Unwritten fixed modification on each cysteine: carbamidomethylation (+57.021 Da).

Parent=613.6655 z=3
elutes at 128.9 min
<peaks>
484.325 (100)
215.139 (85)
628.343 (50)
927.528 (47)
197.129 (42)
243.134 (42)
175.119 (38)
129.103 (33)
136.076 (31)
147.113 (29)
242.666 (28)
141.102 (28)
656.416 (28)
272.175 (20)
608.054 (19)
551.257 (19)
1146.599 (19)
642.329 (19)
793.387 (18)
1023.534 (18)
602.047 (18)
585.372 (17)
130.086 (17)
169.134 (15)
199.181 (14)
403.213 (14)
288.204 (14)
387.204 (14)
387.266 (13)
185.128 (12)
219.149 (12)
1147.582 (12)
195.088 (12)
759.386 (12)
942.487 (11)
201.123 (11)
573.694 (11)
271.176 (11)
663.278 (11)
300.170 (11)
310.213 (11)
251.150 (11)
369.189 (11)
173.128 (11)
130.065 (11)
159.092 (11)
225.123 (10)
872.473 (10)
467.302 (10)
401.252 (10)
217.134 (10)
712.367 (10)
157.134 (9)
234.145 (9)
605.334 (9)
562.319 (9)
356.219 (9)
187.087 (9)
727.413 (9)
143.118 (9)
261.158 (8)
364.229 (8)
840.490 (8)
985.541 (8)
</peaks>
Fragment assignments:
- 175.12: y1+
- 215.14: a2+
- 225.12: b2-H2O+
- 242.67: y4++
- 243.13: b2+
- 271.18: y2-NH3+
- 288.20: y2+
- 310.21: internal PVI
- 356.22: b3+
- 467.30: y4-NH3+
- 484.33: y4+
- 585.37: y5+
- 642.33: y12++
- 656.42: y6+
- 1146.60: y11+
Possible identities:
1. ELLSLHGFNGDATPVIR, probability 0.99
Theoretical neutral mass: 1837.9686 Da | Matched intensity: 37% | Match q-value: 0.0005 | Source protein: protein-synthesizing GTPase (tufm-2, G5EDF5) | Species: Caenorhabditis elegans

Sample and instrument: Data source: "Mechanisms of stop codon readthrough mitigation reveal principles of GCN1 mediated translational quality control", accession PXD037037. Species listed for the study: Caenorhabditis elegans and Homo sapiens. The sample was digested using trypsin. Instrument: Q Exactive HF, HCD.